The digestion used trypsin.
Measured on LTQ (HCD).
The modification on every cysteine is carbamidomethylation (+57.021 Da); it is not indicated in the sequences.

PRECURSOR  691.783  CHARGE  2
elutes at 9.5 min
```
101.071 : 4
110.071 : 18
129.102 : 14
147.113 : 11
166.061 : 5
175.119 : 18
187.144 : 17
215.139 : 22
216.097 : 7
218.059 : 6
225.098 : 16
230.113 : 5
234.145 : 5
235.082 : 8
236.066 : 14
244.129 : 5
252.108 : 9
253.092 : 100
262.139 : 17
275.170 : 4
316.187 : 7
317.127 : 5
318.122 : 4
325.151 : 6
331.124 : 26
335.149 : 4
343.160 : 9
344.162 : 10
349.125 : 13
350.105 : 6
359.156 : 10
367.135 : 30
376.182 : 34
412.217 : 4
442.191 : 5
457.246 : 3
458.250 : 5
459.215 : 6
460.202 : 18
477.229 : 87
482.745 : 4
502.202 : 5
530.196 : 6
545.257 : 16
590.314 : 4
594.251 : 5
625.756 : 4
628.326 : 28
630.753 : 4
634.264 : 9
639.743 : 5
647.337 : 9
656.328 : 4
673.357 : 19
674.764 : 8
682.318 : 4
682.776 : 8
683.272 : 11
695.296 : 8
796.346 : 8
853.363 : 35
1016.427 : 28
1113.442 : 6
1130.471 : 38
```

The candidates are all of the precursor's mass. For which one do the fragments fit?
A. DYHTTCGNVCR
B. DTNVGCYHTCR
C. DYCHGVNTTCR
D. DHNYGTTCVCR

Chosen: D (DHNYGTTCVCR).

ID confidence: 99%
Labelled peaks: 253.092 b2, 1130.471 y9, 853.363 y7, 367.135 b3, 1016.427 y8, 110.071 imm H, 175.119 y1, 225.098 a2, 349.125 b3-H2O, 683.272 precursor-NH3^2+, 252.108 int HN, 634.264 y10^2+, 695.296 y5, 682.776 precursor-H2O^2+, 796.346 y6, 235.082 b2-H2O, 530.196 b4, 1113.442 y9-NH3, 350.105 b3-NH3, 594.251 y4, 502.202 a4, 625.756 y10-NH3^2+, 335.149 y2, 318.122 y2-NH3